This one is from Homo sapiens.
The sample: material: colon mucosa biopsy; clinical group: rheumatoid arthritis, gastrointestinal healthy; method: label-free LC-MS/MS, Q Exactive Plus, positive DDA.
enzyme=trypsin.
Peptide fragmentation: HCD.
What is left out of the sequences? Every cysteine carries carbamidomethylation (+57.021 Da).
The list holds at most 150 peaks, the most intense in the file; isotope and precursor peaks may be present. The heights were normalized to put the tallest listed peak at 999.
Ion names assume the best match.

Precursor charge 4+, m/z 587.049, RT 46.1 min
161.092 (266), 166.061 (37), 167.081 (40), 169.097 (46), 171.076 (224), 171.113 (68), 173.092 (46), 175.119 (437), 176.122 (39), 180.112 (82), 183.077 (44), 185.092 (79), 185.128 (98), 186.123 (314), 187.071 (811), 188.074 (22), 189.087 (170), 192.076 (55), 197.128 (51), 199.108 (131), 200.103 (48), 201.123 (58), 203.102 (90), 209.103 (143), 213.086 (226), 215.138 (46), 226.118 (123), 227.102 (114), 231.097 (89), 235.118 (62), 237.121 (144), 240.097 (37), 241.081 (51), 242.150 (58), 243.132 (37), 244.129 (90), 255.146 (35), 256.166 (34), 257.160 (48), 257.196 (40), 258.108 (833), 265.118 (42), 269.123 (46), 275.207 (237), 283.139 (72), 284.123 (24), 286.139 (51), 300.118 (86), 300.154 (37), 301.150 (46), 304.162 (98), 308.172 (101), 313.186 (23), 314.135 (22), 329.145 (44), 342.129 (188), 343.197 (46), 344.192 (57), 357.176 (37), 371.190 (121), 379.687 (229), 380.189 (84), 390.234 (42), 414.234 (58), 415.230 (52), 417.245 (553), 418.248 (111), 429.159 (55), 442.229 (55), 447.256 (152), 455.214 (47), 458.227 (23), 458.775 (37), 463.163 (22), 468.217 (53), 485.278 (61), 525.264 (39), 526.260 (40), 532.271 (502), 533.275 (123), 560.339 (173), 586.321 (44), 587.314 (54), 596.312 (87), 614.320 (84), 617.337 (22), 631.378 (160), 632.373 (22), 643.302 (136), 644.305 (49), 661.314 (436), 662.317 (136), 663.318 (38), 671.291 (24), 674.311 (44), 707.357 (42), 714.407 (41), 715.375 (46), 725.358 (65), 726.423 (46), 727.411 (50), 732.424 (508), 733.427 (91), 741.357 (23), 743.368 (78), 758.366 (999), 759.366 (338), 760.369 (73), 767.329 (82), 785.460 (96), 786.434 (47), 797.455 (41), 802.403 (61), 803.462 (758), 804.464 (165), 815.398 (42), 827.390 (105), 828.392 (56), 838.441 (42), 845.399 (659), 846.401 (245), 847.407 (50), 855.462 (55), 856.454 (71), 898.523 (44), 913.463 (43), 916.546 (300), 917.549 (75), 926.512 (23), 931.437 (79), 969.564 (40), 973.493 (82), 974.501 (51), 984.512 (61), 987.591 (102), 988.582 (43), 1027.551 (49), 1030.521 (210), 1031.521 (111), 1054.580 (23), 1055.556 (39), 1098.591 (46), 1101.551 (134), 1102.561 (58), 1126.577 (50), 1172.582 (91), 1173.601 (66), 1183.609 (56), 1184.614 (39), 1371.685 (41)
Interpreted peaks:
y1	175.119
y2	304.162
y3	417.245
y4	532.271
y5	661.314
y6	758.366
y6++	379.687
y7	845.399
y8	973.493
y9	1030.521
y10	1101.551
b2	189.087
b6	674.311
b7	802.403
b10	1172.582
b13	1371.685
y5-H2O	643.302
y7-H2O	827.390
b2-H2O	171.076
b3-H2O	300.118
b4-H2O	429.159
b6-NH3++	329.145
a2	161.092
int(AAG)	200.103
int(AGK)	257.160
int(LQA)	313.186
int(SPE)	314.135
int(PED)	342.129
int(AGKS)	344.192
int(ELQ)	371.190
int(ELQA)	442.229
int(PEDL)	455.214
y1 M+1	176.122
y6++ M+1	380.189
y3 M+1	418.248
y4 M+1	533.275
y5-H2O M+1	644.305
y5 M+1	662.317
y5 M+2	663.318
y6 M+1	759.366
y6 M+2	760.369
y7-H2O M+1	828.392
y7 M+1	846.401
y7 M+2	847.407
y8 M+1	974.501
y9 M+1	1031.521
y10 M+1	1102.561
What it could be:
  STEEARKELQAAGKSPEDLER selected as M+1 | 90%
Modified residues: none
Explained intensity: 44%
Backbone bonds with an ion: 14 of 20
Protein: Glucose-6-phosphate isomerase (GPI, P06744)
Residues: 441-461
Neutral mass: 2344.167 Da (M+1 peak)
Residues whose order the peaks leave open: S1-T2, E3-R6, E8-Q10